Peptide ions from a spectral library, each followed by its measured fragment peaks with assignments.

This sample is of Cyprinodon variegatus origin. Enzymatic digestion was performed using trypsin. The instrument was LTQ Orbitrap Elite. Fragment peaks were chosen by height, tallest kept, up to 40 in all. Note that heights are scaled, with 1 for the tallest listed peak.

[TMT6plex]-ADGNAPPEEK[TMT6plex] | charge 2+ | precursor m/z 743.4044
#1 peak_mz=158.093; h=0.075
#2 peak_mz=175.119; h=0.241
#3 peak_mz=230.151; h=0.073
#4 peak_mz=230.170; h=0.533; ion=cleaved tag
#5 peak_mz=251.248; h=0.819
#6 peak_mz=253.242; h=0.682
#7 peak_mz=255.249; h=1.000
#8 peak_mz=255.261; h=0.600
#9 peak_mz=257.256; h=0.368
#10 peak_mz=257.268; h=0.423
#11 peak_mz=259.140; h=0.218
#12 peak_mz=259.262; h=0.174
#13 peak_mz=261.268; h=0.246
#14 peak_mz=273.212; h=0.067; ion=a1
#15 peak_mz=294.145; h=0.141
#16 peak_mz=301.208; h=0.075; ion=b1
#17 peak_mz=312.155; h=0.140
#18 peak_mz=351.166; h=0.203
#19 peak_mz=369.177; h=0.237
#20 peak_mz=376.276; h=0.180; ion=y1
#21 peak_mz=416.234; h=0.224; ion=b2
#22 peak_mz=429.089; h=0.115
#23 peak_mz=440.251; h=0.097
#24 peak_mz=468.247; h=0.062
#25 peak_mz=473.255; h=0.058; ion=b3
#26 peak_mz=505.318; h=0.086; ion=y2
#27 peak_mz=559.303; h=0.212; ion=a4
#28 peak_mz=587.298; h=0.479; ion=b4
#29 peak_mz=630.342; h=0.272; ion=a5
#30 peak_mz=634.361; h=0.056; ion=y3
#31 peak_mz=649.294; h=0.081
#32 peak_mz=658.336; h=0.325; ion=b5
#33 peak_mz=671.341; h=0.086
#34 peak_mz=673.349; h=0.131
#35 peak_mz=699.378; h=0.135
#36 peak_mz=725.396; h=0.081
#37 peak_mz=731.414; h=0.236; ion=y4
#38 peak_mz=828.468; h=0.579; ion=y5
#39 peak_mz=899.503; h=0.063; ion=y6
#40 peak_mz=1070.565; h=0.055; ion=y8
How sure: 0.99